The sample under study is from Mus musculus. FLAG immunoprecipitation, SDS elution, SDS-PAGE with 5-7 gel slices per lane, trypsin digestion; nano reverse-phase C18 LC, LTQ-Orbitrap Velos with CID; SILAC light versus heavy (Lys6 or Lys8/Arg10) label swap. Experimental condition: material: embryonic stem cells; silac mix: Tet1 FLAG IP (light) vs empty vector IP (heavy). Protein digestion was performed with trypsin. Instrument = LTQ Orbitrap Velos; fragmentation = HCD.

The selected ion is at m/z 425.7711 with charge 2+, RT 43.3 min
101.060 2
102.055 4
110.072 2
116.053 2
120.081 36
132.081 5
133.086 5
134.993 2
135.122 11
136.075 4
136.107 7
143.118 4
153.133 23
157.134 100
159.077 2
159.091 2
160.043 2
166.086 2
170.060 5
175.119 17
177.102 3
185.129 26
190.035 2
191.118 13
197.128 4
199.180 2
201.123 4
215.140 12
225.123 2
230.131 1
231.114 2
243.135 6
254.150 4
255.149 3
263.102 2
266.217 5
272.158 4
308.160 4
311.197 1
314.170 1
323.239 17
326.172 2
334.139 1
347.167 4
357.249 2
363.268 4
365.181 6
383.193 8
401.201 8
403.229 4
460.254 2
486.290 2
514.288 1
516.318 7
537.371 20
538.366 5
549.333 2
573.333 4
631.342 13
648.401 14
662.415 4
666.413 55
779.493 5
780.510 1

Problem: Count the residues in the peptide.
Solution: The peptide is 8 residues long.

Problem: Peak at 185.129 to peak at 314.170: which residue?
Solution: Between the peaks lies a gap of 129.041, matching glutamate (E), for which the residue mass is 129.043.

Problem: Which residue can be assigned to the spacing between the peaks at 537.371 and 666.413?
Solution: Gap of 129.042 observed, consistent with residue mass 129.043 for glutamate (E).

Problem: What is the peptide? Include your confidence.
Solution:
#1 ALELTGLK[Label:13C(6)]: 99%

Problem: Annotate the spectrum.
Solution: 102.055 [immonium E] | 135.122 [y1-H2O] | 136.107 [y1-NH3] | 153.133 [y1] | 157.134 [a2] | 159.077 [internal-TG] | 185.129 [b2] | 197.128 [internal-LT-H2O] | 215.140 [internal-LT] | 225.123 [internal-LE-H2O] | 243.135 [internal-LE] | 254.150 [internal-LTG-H2O] | 266.217 [y2] | 272.158 [internal-LTG] | 314.170 [b3] | 323.239 [y3] | 401.201 [internal-ELTG] | 537.371 [y5] | 648.401 [y6-H2O] | 666.413 [y6] | 779.493 [y7]

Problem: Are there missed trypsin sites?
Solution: Zero.

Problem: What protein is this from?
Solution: Nucleolin (Ncl, P09405), residues 365 to 372.

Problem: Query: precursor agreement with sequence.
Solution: Compared with the calculated m/z (425.7706), the error amounts to +1.1 ppm.